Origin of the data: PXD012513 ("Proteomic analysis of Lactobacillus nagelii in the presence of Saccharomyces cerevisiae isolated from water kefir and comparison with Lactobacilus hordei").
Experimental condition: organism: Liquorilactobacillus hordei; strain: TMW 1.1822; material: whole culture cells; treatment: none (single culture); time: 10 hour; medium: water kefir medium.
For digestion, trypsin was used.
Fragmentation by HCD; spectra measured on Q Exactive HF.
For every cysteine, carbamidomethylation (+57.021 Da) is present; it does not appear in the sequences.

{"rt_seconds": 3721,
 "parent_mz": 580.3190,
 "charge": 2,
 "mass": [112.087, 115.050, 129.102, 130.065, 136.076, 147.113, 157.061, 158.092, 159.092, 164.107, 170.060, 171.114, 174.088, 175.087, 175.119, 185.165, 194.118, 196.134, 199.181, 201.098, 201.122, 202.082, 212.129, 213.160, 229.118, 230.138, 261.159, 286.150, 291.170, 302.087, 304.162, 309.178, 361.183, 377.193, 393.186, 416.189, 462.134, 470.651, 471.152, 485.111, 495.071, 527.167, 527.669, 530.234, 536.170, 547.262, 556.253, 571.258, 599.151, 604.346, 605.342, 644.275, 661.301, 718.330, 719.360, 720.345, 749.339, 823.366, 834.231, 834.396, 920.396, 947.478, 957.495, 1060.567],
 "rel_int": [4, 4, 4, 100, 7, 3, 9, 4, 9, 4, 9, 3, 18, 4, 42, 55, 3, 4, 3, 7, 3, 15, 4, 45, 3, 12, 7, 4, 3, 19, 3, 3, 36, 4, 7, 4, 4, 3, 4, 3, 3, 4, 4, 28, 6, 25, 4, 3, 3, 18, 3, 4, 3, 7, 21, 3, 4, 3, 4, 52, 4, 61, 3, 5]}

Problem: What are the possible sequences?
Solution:
1. VLIDDSLQTR (prob. 0.98)

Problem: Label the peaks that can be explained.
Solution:
112.087,imm R-17
158.092,y1-17
175.119,y1
185.165,a2
201.122,internal SL
213.160,b2
229.118,internal ID
604.346,y5
719.360,y6
834.396,y7
947.478,y8
1060.567,y9

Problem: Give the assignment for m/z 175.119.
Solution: m/z 175.119 corresponds to y1, i.e. the last residue (R), charge 1+.

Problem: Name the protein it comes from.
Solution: 2-succinylbenzoate--CoA ligase (menE, A0A3Q8CTN8, Liquorilactobacillus hordei), residues 100 to 109.

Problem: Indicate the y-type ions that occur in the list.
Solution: y1, y5, y6, y7, y8 and y9.